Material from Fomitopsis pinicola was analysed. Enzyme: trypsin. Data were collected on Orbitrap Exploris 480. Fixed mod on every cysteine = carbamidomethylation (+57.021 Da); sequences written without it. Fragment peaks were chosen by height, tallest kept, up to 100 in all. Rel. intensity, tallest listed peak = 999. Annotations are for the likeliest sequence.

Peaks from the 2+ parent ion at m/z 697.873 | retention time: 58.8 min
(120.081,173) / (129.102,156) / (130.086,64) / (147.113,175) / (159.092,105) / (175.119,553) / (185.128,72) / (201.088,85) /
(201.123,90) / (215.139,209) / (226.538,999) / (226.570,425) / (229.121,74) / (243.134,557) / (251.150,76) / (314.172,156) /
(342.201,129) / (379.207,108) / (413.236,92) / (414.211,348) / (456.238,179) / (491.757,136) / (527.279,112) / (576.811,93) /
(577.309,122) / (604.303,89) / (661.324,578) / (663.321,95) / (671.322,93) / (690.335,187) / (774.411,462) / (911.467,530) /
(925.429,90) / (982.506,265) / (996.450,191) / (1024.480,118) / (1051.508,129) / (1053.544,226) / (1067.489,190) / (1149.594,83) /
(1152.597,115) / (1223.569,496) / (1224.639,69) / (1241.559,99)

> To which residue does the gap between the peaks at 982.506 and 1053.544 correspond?
Between the peaks lies a gap of 71.038, matching alanine (A), for which the residue mass is 71.037.

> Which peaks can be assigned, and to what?
y1+ (175.119), a2+ (215.139), b2+ (243.134), int. HL (251.150), b3+ (342.201), int. VAAH (379.207), b4+ (413.236), y8++ (456.238), y9++ (491.757), y10++ (527.279), y11++ (576.811), y11++ isotope (577.309), y5+ (604.303), y6+ (661.324), y7+ (774.411), y8+ (911.467), y9+ (982.506), y10+ (1053.544), y11+ (1152.597)

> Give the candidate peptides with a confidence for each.
LEVAAHLGENSVR (very high)